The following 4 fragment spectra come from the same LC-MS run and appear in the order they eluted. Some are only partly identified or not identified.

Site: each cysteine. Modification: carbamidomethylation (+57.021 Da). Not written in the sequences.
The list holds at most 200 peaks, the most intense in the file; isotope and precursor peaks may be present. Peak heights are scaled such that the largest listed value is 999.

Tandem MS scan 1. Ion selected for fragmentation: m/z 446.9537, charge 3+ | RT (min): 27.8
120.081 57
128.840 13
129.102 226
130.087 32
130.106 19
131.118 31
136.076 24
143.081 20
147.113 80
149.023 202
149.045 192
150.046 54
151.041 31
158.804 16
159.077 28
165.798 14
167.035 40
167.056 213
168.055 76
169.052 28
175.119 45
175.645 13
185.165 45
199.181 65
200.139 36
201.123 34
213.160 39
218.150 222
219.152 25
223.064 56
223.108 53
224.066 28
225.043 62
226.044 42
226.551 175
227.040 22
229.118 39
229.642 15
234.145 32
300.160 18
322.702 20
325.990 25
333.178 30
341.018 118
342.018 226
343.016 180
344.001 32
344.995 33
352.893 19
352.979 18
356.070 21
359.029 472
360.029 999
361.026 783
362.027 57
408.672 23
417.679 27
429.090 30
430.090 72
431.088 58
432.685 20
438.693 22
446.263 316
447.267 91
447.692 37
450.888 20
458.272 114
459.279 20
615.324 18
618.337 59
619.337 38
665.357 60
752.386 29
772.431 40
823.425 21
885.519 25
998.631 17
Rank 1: KIVLIDAKPSVR [good, 90%]
Modified residues: none; Calculated monoisotopic mass: 1337.8395 Da; Share of listed intensity explained: 4%; Order not shown by the fragments: K1-L4, D6-K8, P9-V11
Interpreted peaks: 175.119: y1+, 458.272: y4+, 229.642: y4++, 772.431: y7+, 885.519: y8+, 459.279: y4+ M+1

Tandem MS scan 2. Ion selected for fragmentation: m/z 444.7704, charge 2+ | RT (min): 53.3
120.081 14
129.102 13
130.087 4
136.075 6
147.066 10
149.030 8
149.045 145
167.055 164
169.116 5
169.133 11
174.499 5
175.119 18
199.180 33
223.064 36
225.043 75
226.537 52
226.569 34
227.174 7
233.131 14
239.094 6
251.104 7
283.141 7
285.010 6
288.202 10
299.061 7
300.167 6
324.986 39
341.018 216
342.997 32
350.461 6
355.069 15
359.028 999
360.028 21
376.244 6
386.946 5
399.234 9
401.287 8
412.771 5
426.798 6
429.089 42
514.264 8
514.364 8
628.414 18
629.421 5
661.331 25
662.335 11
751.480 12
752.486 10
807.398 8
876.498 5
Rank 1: M[+15.9949]LNLIIR [fair, 65%]; else M[+15.9949]INLIIR [speculative, 20%]
Interpreted peaks (first sequence): 175.119: y1+, 288.202: y2+, 401.287: y3+, 514.364: y4+, 628.414: y5+, 233.131: a2+, 412.771: precursor-CH4SO++, 629.421: y5+ M+1

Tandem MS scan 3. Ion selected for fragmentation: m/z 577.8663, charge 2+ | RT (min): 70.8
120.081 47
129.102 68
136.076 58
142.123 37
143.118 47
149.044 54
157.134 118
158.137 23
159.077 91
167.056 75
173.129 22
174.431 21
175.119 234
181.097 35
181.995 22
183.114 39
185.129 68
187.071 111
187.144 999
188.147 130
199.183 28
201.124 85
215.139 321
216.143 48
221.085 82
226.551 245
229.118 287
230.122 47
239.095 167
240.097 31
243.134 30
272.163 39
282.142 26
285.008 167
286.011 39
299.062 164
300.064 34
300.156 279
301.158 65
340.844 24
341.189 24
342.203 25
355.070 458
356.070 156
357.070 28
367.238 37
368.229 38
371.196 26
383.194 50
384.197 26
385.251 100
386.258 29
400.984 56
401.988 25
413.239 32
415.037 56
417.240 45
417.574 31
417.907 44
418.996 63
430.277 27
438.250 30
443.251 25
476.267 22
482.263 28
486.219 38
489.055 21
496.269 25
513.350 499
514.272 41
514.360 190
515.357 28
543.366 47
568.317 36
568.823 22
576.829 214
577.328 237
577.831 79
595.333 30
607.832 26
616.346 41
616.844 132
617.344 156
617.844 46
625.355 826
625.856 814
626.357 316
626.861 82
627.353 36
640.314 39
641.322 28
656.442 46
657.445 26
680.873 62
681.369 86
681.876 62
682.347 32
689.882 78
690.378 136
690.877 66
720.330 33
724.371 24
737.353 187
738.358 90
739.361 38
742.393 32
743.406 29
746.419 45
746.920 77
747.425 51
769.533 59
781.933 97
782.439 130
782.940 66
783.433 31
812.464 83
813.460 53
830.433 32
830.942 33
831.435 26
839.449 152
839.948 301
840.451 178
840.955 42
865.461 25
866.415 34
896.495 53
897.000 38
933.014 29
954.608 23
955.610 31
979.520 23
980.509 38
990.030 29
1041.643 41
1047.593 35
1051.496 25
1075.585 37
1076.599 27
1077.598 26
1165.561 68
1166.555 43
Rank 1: LSGQLLLGVVR [good, 90%]
Modified residues: none; Calculated monoisotopic mass: 1153.7183 Da; Share of listed intensity explained: 5%; Order not shown by the fragments: G3-Q4, G8-V10
Interpreted peaks: 175.119: y1+, 430.277: y4+, 543.366: y5+, 656.442: y6+, 769.533: y7+, 954.608: y9+, 1041.643: y10+, 201.124: b2+, 183.114: b2-H2O+, 482.263: b5-NH3+, 173.129: a2+, 657.445: y6+ M+1

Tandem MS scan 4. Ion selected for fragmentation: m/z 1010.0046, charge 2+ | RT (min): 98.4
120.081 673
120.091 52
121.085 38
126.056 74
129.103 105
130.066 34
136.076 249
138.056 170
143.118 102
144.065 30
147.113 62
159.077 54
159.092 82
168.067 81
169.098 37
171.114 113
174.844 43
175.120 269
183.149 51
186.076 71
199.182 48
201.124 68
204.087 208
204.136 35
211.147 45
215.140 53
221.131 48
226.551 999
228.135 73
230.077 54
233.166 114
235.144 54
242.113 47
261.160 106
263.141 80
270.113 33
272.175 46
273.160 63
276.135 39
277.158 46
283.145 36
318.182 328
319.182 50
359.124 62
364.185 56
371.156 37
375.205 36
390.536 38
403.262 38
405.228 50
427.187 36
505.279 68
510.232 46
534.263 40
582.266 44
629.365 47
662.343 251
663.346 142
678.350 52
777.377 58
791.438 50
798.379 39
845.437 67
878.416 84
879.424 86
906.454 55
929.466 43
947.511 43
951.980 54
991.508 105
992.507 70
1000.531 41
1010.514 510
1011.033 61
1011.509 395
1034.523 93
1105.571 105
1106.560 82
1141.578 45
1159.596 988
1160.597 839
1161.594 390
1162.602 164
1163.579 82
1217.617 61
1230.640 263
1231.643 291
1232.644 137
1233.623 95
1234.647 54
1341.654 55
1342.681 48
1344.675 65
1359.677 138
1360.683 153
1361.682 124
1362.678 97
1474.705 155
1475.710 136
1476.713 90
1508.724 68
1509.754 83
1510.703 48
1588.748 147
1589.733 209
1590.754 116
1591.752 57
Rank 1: GIFLNDEAPALTDWAMVR [firm, 99%]
Modified residues: none; Calculated monoisotopic mass: 2017.9931 Da; Share of listed intensity explained: 51%; Order not shown by the fragments: G1-I2, P9-A10, W14-A15, M16-V17
Interpreted peaks: 175.120: y1+, 405.228: y3+, 662.343: y5+, 777.377: y6+, 878.416: y7+, 991.508: y8+, 1159.596: y10+, 1230.640: y11+, 1359.677: y12+, 1474.705: y13+, 1588.748: y14+, 171.114: b2+, 318.182: b3+, 1141.578: b11+, 1341.654: y12-H2O+, 143.118: a2+, 359.124: int. NDE, 375.205: int. FLN, 120.081: imm(F), 159.092: imm(W), 121.085: imm(F) M+1, 663.346: y5+ M+1, 879.424: y7+ M+1, 992.507: y8+ M+1, 1160.597: y10+ M+1, 1161.594: y10+ M+2, 1162.602: y10+ M+3, 1231.643: y11+ M+1, 1232.644: y11+ M+2, 1360.683: y12+ M+1, 1361.682: y12+ M+2, 1362.678: y12+ M+3, 1475.710: y13+ M+1, 1476.713: y13+ M+2

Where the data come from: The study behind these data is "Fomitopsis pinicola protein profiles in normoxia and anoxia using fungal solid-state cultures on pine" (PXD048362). Taxonomy: Fomitopsis pinicola. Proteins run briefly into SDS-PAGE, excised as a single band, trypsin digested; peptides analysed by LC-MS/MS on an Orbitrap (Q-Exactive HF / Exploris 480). Proteins were subjected to digestion with trypsin. Run on Orbitrap Exploris 480.